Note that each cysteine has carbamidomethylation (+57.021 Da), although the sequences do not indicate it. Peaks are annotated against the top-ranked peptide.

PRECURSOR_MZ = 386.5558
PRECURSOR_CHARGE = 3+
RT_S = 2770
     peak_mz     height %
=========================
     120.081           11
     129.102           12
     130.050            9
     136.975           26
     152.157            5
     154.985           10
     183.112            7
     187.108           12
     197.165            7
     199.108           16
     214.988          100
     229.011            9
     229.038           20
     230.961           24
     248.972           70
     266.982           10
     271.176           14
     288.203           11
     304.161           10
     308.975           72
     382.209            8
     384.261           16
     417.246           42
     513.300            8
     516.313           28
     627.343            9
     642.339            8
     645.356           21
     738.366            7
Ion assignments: y2 at 288.203 | y3 at 417.246 | y4 at 516.313 | y5 at 645.356 | b3 at 271.176 | b4 at 384.261 | b5 at 513.300 | b6 at 642.339 | y5-H2O at 627.343 | b2-NH3 at 183.112
Possible identities:
* KAALEEVERL (prob. 99%)
Molecular formula: C50H88N14O17
Error: +0.3 ppm
Explained intensity: 27%
Protein match: Plectin (PLEC, Q15149)
Position in protein: 2142-2151
Order not shown by the fragments: K1-A3, R9-L10

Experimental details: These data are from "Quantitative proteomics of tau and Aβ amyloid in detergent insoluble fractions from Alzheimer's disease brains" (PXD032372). Biological source: Homo sapiens. Recorded for this sample: material: frontal cortex; clinical group: Alzheimer's disease. Peptides were produced with Lys-N as the protease. Spectra from Orbitrap Eclipse, fragmentation method HCD.